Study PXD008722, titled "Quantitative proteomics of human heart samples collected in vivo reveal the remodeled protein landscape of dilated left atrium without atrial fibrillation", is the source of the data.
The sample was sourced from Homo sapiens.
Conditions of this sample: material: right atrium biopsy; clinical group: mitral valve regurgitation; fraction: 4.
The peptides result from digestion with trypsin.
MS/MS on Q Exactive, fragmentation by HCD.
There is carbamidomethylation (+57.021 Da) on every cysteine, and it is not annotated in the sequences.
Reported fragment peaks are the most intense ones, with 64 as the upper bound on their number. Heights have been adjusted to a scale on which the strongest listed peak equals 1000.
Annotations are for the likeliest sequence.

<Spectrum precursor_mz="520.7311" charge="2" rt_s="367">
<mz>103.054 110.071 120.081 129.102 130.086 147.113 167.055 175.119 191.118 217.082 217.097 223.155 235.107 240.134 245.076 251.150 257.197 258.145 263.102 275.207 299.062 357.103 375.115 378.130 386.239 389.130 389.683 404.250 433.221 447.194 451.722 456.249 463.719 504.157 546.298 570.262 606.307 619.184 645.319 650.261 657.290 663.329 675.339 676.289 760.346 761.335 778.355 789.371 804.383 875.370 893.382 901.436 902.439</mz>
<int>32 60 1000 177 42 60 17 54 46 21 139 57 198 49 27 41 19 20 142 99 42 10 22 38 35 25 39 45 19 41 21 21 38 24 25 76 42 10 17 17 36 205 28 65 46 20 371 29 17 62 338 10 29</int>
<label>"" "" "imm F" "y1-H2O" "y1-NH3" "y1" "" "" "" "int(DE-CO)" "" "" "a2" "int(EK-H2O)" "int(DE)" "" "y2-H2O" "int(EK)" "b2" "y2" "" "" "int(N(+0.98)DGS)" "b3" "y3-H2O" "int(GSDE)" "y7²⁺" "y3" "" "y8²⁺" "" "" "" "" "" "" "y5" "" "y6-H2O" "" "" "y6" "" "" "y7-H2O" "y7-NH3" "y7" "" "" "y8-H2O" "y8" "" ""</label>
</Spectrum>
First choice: FN(+0.98)DGSDEKK
ID confidence: firm
PTMs: deamidation on N2
Monoisotopic mass: 1039.4458 Da
Error: +1.8 ppm
Share of listed intensity explained: 77%
Bond coverage: 7 of 8
Protein: ATP synthase F(1) complex subunit alpha, mitochondrial (ATP5F1A, P25705)
Measured neutral mass: 1039.448 Da
Residues the ladder does not order: S5-D6